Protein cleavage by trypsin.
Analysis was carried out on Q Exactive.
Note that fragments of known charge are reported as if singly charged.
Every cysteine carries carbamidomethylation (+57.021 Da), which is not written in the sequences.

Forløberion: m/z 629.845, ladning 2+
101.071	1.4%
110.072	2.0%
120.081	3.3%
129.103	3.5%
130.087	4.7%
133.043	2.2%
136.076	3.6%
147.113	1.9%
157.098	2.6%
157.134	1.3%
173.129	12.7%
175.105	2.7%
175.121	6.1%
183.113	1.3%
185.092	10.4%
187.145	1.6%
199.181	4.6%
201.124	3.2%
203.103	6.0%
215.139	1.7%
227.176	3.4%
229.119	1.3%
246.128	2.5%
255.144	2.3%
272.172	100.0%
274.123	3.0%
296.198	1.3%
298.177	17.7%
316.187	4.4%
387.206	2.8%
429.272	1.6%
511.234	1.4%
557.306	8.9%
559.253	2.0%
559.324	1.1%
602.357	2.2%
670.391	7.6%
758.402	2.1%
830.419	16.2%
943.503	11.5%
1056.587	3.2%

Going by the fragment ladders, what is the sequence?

The precursor ion (m/z 629.845, charge 2+) has a neutral mass of 1257.675 Da.

We read the y series from the C-terminus, starting from water plus a proton (19.018):
y1 175.121: +156.103 = R
y2 272.172: +97.051 = P
y(n) 557.306: +285.134 = possibly E + R, or V + W
y(n) 670.391: +113.085 = L/I
y(n) 830.419: +160.028 = C(+57.02)
y(n) 943.503: +113.084 = L/I
y(n) 1056.587: +113.084 = L/I
Subtracting the last y ion from MH+: 202.10 = possibly A + M, or T + T

From a start of one proton (1.007), the b ions read from the N-terminal end:
b2 203.103: +202.096 = possibly A + M, or T + T
b3 316.187: +113.084 = L/I
b4 429.272: +113.085 = L/I

These steps get as far as (202.096 Da)LLCL(285.134 Da)PR, leaving the gaps open. L is written for L/I.

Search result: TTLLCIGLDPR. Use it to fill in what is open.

TT weighs 202.095, for the gap of 202.096.
GLD weighs 285.132, for the gap of 285.134.
Total: 1257.675 Da calculated, 1257.675 Da from the precursor.

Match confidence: 0.99
Ions assigned: 175.121 y1; 272.172 y2; 557.306 y5; 670.391 y6; 830.419 y7; 943.503 y8; 1056.587 y9; 203.103 b2; 316.187 b3; 429.272 b4; 255.144 y2-NH3; 185.092 b2-H2O; 298.177 b3-H2O; 175.105 a2; 187.145 internal TL-CO; 199.181 internal LL-CO; 201.124 internal LD-CO; 215.139 internal TL; 227.176 internal LL; 229.119 internal LD; 246.128 internal LC-CO; 274.123 internal LC; 387.206 internal LLC; 133.043 C(cam) immonium